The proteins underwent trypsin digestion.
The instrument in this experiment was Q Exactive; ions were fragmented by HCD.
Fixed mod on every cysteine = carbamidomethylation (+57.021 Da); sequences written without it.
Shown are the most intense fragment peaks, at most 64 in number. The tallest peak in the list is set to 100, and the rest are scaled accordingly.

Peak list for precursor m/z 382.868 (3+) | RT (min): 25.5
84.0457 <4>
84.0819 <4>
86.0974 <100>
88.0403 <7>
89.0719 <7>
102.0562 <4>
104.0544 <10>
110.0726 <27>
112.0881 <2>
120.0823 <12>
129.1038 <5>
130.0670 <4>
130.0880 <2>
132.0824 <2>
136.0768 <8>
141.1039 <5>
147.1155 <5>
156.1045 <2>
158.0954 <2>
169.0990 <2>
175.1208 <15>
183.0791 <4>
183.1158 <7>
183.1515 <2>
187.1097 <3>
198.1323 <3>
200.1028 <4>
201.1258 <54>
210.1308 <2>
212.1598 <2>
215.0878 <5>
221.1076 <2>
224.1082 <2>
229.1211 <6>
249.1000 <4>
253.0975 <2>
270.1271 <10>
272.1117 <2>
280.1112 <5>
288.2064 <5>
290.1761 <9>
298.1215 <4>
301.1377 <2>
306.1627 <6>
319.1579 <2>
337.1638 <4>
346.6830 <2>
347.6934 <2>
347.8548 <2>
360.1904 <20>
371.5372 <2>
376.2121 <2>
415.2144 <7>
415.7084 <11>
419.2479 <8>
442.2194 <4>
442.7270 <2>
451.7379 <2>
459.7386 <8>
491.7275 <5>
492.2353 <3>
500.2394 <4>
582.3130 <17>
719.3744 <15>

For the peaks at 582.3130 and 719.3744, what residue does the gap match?
Difference 137.0614, in line with histidine (H) (residue mass 137.0589).

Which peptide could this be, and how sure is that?
DLAQHYLMR
Confidence: almost certain

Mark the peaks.
| m/z | ion |
|---|---|
| 86.0974 | imm(L/I) |
| 201.1258 | a2 |
| 110.0726 | imm(H) |
| 360.1904 | y5^2+ |
| 582.3130 | y4 |
| 719.3744 | y5 |
| 175.1208 | y1 |
| 415.7084 | y6-17^2+ |
| 104.0544 | imm(M) |
| 459.7386 | y7^2+ |
| 419.2479 | y3 |
| 136.0768 | imm(Y) |
| 88.0403 | a1 |
| 229.1211 | b2 |
| 306.1627 | y2 |
| 84.0457 | imm(Q-17) |
| 337.1638 | int. AQH |
| 112.0881 | imm(R-17) |
| 158.0954 | y1-17 |

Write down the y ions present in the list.
y1, y2, y3, y4, y5 and y7.

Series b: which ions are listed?
b2.